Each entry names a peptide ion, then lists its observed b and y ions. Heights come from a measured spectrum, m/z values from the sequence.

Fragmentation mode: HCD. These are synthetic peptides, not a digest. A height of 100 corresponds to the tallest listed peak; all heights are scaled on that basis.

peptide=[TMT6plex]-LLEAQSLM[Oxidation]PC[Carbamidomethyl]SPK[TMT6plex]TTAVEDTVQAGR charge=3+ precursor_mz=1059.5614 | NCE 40
175.119 : 30 = y1 / 232.140 : 9 = y2 / 303.178 : 11 = y3
343.254 : 99 = b1 / 431.236 : 10 = y4 / 456.338 : 56 = b2
530.305 : 12 = y5 / 585.381 : 98 = b3 / 631.352 : 100 = y6
656.418 : 57 = b4 / 746.379 : 20 = y7 / 784.477 : 58 = b5
851.470 : 12 = y14^2 / 871.509 : 60 = b6 / 875.422 : 9 = y8
894.986 : 6 = y15^2 / 974.490 : 15 = y9 / 984.593 : 23 = b7
1023.528 : 20 = y17^2 / 1045.527 : 16 = y10 / 1131.628 : 4 = b8
1146.575 : 20 = y11 / 1247.623 : 19 = y12 / 1701.933 : 6 = y14

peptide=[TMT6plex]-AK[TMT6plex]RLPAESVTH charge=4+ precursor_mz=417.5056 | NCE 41
129.066 : 1 = y2^2 / 156.077 : 100 = y1 / 257.124 : 11 = y2
272.194 : 6 = b3^3 / 301.207 : 3 = b1 / 329.736 : 7 = b2^2
342.239 : 1 = b5^3 / 356.193 : 1 = y3 / 365.918 : 2 = b6^3
407.787 : 3 = b3^2 / 408.932 : 20 = b7^3 / 437.943 : 14 = b8^3
464.329 : 1 = b4^2 / 470.966 : 1 = b9^3 / 548.374 : 3 = b6^2
612.895 : 19 = b7^2 / 656.411 : 9 = b8^2

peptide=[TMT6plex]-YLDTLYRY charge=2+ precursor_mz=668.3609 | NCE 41
182.081 : 5 = y1 / 338.182 : 6 = y2 / 393.234 : 31 = b1
501.246 : 5 = y3 / 506.318 : 20 = b2 / 614.330 : 6 = y4
621.345 : 100 = b3 / 715.377 : 57 = y5 / 722.392 : 76 = b4
830.404 : 10 = y6 / 835.476 : 34 = b5 / 943.488 : 22 = y7

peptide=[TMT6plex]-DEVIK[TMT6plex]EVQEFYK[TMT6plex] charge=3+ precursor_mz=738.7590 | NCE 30
345.197 : 36 = b1 / 376.276 : 46 = y1 / 474.240 : 30 = b2
522.329 : 33 = b5^2 / 539.339 : 38 = y2 / 573.308 : 21 = b3
586.850 : 100 = b6^2 / 636.384 : 87 = b7^2 / 686.407 : 68 = y3
700.414 : 60 = b8^2 / 764.942 : 81 = y8^2 / 815.450 : 26 = y4
821.484 : 11 = y9^2 / 838.469 : 28 = b10^2 / 871.019 : 12 = y10^2
920.001 : 10 = b11^2 / 935.540 : 13 = y11^2 / 943.509 : 24 = y5
1042.577 : 12 = y6 / 1171.620 : 6 = y7 / 1271.761 : 2 = b7

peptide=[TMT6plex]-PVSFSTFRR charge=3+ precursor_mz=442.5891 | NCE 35
166.114 : 2 = y2^2 / 175.119 : 100 = y1 / 239.648 : 5 = y3^2
290.172 : 5 = y4^2 / 327.223 : 3 = b1 / 331.220 : 4 = y2
333.688 : 7 = y5^2 / 407.222 : 5 = y6^2 / 426.291 : 46 = b2
450.738 : 8 = y7^2 / 478.288 : 5 = y3 / 500.272 : 7 = y8^2
513.323 : 77 = b3 / 576.324 : 18 = b8^2 / 579.336 : 6 = y4
660.392 : 15 = b4 / 666.368 : 9 = y5 / 747.424 : 7 = b5
813.437 : 3 = y6 / 848.472 : 3 = b6 / 900.469 : 8 = y7
995.540 : 4 = b7 / 999.537 : 5 = y8

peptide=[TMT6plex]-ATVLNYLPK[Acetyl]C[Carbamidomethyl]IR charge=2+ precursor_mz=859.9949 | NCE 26
175.119 : 36 = y1 / 288.203 : 6 = y2 / 301.207 : 60 = b1
402.255 : 61 = b2 / 448.234 : 8 = y3 / 501.323 : 86 = b3
614.407 : 60 = b4 / 715.392 : 97 = y5 / 716.397 : 19 = b10^2
728.450 : 49 = b5 / 828.476 : 40 = y6 / 891.514 : 62 = b6
991.539 : 28 = y7 / 1004.598 : 100 = b7 / 1105.582 : 53 = y8
1218.666 : 60 = y9 / 1271.756 : 4 = b9 / 1317.735 : 22 = y10
1418.782 : 30 = y11 / 1544.871 : 5 = b11

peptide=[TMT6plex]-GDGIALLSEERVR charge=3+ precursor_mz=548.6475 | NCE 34
175.119 : 50 = y1 / 215.648 : 50 = y3^2 / 274.187 : 10 = y2
280.169 : 55 = y4^2 / 388.206 : 15 = y6^2 / 402.219 : 20 = b2
444.749 : 20 = y7^2 / 459.240 : 15 = b3 / 501.291 : 10 = y8^2
536.809 : 10 = y9^2 / 559.331 : 5 = y4 / 572.324 : 45 = b4
621.862 : 45 = y11^2 / 643.361 : 100 = b5 / 679.375 : 5 = y12^2
685.878 : 30 = b11^2 / 735.412 : 20 = b12^2 / 756.445 : 50 = b6
775.406 : 20 = y6 / 888.490 : 5 = y7

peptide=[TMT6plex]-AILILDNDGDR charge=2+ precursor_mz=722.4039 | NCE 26
175.119 : 44 = y1 / 301.207 : 31 = b1 / 347.167 : 100 = y3
414.291 : 25 = b2 / 527.375 : 23 = b3 / 576.237 : 86 = y5
640.460 : 29 = b4 / 691.264 : 10 = y6 / 753.544 : 16 = b5
804.348 : 17 = y7 / 868.570 : 79 = b6 / 917.432 : 16 = y8
1030.516 : 25 = y9 / 1097.640 : 79 = b8 / 1143.600 : 19 = y10
1269.689 : 29 = b10

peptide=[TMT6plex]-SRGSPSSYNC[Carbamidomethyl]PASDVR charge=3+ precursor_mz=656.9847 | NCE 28
175.119 : 4 = y1 / 274.187 : 100 = y2 / 309.182 : 1 = b4^2
322.672 : 3 = y6^2 / 401.224 : 1 = b6^2 / 402.687 : 1 = y7^2
444.740 : 2 = b7^2 / 459.709 : 1 = y8^2 / 526.272 : 3 = b8^2
547.283 : 2 = y5 / 583.294 : 5 = b9^2 / 644.336 : 13 = y6
663.309 : 11 = b10^2 / 747.354 : 2 = b12^2 / 790.870 : 1 = b13^2
804.367 : 2 = y7 / 848.383 : 67 = b14^2 / 897.918 : 2 = b15^2
918.410 : 2 = y8 / 1081.473 : 1 = y9